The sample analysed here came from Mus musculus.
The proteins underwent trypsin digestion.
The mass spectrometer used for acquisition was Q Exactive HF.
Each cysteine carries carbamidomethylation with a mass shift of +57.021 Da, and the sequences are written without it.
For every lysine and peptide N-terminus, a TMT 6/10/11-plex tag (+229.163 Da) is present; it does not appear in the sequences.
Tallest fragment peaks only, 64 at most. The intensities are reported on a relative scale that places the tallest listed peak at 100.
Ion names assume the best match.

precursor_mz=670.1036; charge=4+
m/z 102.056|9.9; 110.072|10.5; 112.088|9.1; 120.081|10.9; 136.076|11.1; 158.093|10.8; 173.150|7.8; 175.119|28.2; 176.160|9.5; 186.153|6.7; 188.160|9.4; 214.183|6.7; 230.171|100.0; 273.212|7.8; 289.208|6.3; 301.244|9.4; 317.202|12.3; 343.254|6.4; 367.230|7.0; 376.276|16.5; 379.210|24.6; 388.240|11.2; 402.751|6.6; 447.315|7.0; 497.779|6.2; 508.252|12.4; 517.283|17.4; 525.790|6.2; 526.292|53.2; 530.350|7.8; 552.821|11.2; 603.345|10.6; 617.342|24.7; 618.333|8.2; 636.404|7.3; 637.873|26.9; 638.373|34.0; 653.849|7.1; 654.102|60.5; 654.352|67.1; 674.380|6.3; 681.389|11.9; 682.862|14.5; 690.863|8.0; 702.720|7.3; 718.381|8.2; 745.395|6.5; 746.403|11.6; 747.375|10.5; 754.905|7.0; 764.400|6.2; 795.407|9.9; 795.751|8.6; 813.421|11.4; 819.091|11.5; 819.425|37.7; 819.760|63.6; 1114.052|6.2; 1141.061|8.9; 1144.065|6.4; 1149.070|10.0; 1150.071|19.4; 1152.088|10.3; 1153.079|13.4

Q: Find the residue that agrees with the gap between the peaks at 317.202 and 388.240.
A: Subtraction gives 71.038, which matches the residue mass of alanine (A) (71.037).

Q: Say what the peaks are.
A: 175.12 y1 | 379.21 y3 | 508.25 y4 | 497.78 y6++ | 317.20 b1 | 388.24 b2 | 517.28 b3 | 618.33 b4 | 747.38 b5 | 552.82 b6++ | 617.34 b7++ | 682.86 b8++ | 718.38 b9++ | 158.09 y1-NH3 | 289.21 a1 | 654.10 parent-CH4SO++++ | 102.06 E immonium | 112.09 R-NH3 immonium | 120.08 F immonium | 230.17 cleaved tag | 654.35 parent-CH4SO++++ isotope

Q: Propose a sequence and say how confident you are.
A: SAETEKEMATM(ox)KEEFGR
Estimated confidence: 0.95
Alternatives: SAETEKEM(ox)ATMKEEFGR (0.05)
Too few site-determining ions to place the modification firmly.

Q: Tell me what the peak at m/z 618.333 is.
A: The signal at m/z 618.333 corresponds to b4, namely the first 4 residues (SAET), charge 1+.

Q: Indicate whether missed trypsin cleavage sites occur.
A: Uncut after K6 and K12; total 2.